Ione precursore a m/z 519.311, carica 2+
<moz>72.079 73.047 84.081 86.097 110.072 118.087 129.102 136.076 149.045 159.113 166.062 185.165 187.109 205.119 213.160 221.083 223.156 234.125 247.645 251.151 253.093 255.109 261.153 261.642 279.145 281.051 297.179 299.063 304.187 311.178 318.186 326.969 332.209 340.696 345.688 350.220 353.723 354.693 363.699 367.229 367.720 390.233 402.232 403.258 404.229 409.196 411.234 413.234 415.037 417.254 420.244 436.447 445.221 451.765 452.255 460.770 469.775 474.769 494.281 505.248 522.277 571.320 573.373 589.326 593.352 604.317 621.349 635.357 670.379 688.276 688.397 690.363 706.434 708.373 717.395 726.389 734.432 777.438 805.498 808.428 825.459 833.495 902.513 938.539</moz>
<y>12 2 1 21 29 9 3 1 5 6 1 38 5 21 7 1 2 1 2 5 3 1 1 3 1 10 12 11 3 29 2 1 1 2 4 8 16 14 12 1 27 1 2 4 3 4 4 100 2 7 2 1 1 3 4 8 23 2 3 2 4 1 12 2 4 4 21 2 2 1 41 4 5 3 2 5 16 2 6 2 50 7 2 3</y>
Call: VLHDRIVSV
Estimated confidence: near certain
Modified residues: none | Intensity explained: 76% | Bonds covered: 8 of 8 | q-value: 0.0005 | Protein's organism: Homo sapiens
Identified fragments: 72.08 -> immonium V; 86.10 -> immonium L/I; 110.07 -> immonium H; 118.09 -> y_1+; 185.17 -> a_2+; 187.11 -> y_2-H2O+; 205.12 -> y_2+; 213.16 -> b_2+; 223.16 -> LH-CO internal; 251.15 -> LH internal; 253.09 -> HD internal; 304.19 -> y_3+; 311.18 -> b_5++; 332.21 -> b_3-H2O+; 350.22 -> b_3+; 367.72 -> b_6++; 404.23 -> y_7-H2O++; 409.20 -> HDR internal; 413.23 -> y_7++; 417.25 -> b_7++; 451.77 -> b_8-H2O++; 452.26 -> b_8-NH3++; 460.77 -> b_8++; 469.78 -> y_8++; 522.28 -> LHDR internal; 573.37 -> y_5+; 593.35 -> a_5+; 604.32 -> b_5-NH3+; 621.35 -> b_5+; 688.40 -> y_6+; 706.43 -> a_6+; 734.43 -> b_6+; 808.43 -> y_7-NH3+; 825.46 -> y_7+; 833.50 -> b_7+; 902.51 -> b_8-H2O+; 938.54 -> y_8+

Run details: This sample is of Homo sapiens origin. Experimental condition: extract: MHC class I immunoprecipitated peptides. A protease was not used on the sample before the peptides were measured. Measurements were performed with orbitrap as the instrument.